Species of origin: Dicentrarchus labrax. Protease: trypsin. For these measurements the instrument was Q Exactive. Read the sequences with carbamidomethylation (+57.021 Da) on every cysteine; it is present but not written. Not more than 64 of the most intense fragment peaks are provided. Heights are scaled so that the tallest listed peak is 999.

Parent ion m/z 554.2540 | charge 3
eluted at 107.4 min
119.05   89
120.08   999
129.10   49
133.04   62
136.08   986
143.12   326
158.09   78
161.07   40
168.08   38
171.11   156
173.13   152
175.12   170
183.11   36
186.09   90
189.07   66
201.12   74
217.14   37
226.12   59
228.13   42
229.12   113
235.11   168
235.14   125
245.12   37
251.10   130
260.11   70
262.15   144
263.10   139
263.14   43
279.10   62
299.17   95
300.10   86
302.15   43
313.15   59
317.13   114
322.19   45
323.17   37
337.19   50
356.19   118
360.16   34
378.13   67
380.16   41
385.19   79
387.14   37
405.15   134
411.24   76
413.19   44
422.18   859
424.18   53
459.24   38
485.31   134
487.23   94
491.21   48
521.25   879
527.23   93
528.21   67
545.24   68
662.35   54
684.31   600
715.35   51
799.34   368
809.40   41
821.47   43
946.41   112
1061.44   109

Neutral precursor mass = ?
It is 1659.740 Da, since (m/z − 1.00728) × 3 gives that value.

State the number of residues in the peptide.
14 residues in total.

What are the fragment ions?
175.12 y1 +R, 262.15 y2 +S, 422.18 y3 +C, 521.25 y4 +V, 684.31 y5 +Y, 799.34 y6 +D, 946.41 y7 +F, 1061.44 y8 +D, 171.11 b2 +AV, 299.17 b3 +Q, 356.19 b4 +G, 487.23 b5 +M, 715.35 b7 +LD, 158.09 y1-NH3, 245.12 y2-NH3, 405.15 y3-NH3, 143.12 a2, 459.24 a5, 161.07 int(GM-CO), 186.09 int(QG), 189.07 int(GM), 201.12 int(LD-CO), 228.13 int(VQ), 229.12 int(LD), 235.11 int(DF-CO), 235.14 int(YV-CO), 251.10 int(DY-CO), 260.11 int(VC), 263.10 int(DF), 263.14 int(YV), 279.10 int(DY), 302.15 int(GML), 317.13 int(QGM), 360.16 int(MLD), 378.13 int(DFD), 491.21 int(LDFD), 120.08 imm. F, 133.04 imm. C(cam), 136.08 imm. Y

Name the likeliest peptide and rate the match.
AVQGMLDFDYVCSR, near certain

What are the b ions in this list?
b2, b3, b4, b5 and b7.